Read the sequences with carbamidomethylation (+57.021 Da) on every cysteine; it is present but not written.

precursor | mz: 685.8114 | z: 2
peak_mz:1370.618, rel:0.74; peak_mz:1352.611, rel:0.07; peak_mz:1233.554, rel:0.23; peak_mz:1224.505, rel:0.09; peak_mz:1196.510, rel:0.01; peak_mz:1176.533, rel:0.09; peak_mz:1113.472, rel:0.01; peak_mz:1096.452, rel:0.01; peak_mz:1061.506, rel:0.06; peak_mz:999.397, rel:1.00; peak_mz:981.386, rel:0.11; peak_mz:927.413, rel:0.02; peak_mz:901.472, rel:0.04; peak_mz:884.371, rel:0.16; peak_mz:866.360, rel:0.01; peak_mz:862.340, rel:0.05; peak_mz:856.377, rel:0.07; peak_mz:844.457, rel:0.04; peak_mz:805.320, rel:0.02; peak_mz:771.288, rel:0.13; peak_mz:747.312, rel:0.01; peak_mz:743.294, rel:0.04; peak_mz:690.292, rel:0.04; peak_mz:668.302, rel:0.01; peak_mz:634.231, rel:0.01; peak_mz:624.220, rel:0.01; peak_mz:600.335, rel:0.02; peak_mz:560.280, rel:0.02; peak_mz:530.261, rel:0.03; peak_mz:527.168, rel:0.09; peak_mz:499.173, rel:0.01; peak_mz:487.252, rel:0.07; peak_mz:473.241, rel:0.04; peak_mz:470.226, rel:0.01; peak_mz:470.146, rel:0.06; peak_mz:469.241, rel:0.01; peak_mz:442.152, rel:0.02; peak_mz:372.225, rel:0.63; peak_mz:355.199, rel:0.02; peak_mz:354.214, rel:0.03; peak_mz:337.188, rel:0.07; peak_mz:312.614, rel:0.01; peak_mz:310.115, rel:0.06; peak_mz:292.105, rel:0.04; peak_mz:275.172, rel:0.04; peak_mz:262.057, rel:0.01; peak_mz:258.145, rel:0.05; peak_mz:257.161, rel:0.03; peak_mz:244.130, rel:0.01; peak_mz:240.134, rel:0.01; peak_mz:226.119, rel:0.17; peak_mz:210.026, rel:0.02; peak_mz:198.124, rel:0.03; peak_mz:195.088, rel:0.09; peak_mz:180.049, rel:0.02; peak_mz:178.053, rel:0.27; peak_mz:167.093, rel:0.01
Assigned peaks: 167.093 a2, 195.088 b2, 198.124 int(PQ-28), 226.119 int(PQ), 257.161 y2-18, 258.145 y2-17, 275.172 y2, 292.105 b3-18, 310.115 b3, 312.614 b6^2+, 354.214 y3-18, 355.199 y3-17, 372.225 y3, 442.152 a4, 469.241 y4-18, 470.146 b4, 470.226 y4-17, 473.241 int(PFLD), 487.252 y4, 499.173 a5, 527.168 b5, 600.335 y5, 624.220 b6, 743.294 a7, 771.288 b7, 844.457 y7, 856.377 a8, 866.360 b8-18, 884.371 b8, 901.472 y8, 981.386 b9-18, 999.397 b9, 1061.506 y9, 1096.452 b10, 1176.533 y10, 1196.510 a11, 1224.505 b11, 1233.554 y11, 1370.618 parent
Interpretation: HGDCGPFLDPQK
Posterior probability: 99%
PTMs: only the fixed ones; Matched intensity: 86%; Cleavages seen: 11 of 11; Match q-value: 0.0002; Precursor neutral mass: 1369.608 Da

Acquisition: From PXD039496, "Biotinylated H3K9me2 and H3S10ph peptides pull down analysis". This one is from Mus musculus. Enzymatic digestion was performed using trypsin. Acquired on Orbitrap Fusion Lumos. Fragments with a clear isotope pattern were recalculated as singly charged ions.